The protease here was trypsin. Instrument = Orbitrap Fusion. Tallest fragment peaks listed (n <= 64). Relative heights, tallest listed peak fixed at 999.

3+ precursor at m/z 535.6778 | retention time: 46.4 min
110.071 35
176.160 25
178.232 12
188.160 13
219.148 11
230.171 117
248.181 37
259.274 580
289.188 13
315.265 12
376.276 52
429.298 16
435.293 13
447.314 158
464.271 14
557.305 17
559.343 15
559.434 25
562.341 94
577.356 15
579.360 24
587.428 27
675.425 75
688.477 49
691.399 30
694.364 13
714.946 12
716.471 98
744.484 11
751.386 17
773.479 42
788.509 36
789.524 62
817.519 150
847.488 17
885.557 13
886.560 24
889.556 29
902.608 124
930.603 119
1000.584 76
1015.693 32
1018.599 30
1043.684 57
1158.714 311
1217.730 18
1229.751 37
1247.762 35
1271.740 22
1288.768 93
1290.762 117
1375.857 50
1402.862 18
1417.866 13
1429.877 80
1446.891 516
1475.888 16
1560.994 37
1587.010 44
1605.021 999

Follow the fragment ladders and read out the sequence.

Precursor m/z 535.6778 at 3+ works out to 1604.012 Da neutral mass.

y series | from C-terminus | start H2O + H+ (19.018):
y1 376.276: +357.258 = K(+229.16)
y2 447.314: +71.038 = A
y3 562.341: +115.027 = D
y4 675.425: +113.084 = L/I
y5 788.509: +113.084 = L/I
y6 889.556: +101.047 = T
y7 1018.599: +129.043 = E
Intact peptide (MH+) less the final y ion: 586.42 = K(+229.16) with the terminal +229.16

From a start of one proton (1.007), the b ions read from the N-terminal end:
b1 587.428: +586.421 = K(+229.16) with the terminal +229.16
b2 716.471: +129.043 = E
b3 817.519: +101.048 = T
b4 930.603: +113.084 = L/I
b5 1043.684: +113.081 = L/I
b6 1158.714: +115.030 = D
b7 1229.751: +71.037 = A
Taking water and the last b ion from MH+ leaves 357.26 = K(+229.16)

The peptide comes out as [TMT6plex]-K[TMT6plex]ETLLDAK[TMT6plex], calculated mass 1604.012 Da. The ladders do not distinguish L from I.

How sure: 99%
Labelled peaks: prec 1605.021, b6 1158.714, y2 447.314, b3 817.519, a4 902.608, b4 930.603, intact tag 230.171, b2 716.471, y3 562.341, y7-H2O 1000.584, y4 675.425, a3 789.524, b5 1043.684, y1 376.276, a2 688.477, b7 1229.751, y5 788.509, a5 1015.693, y7 1018.599, y6 889.556, b1 587.428, a1 559.434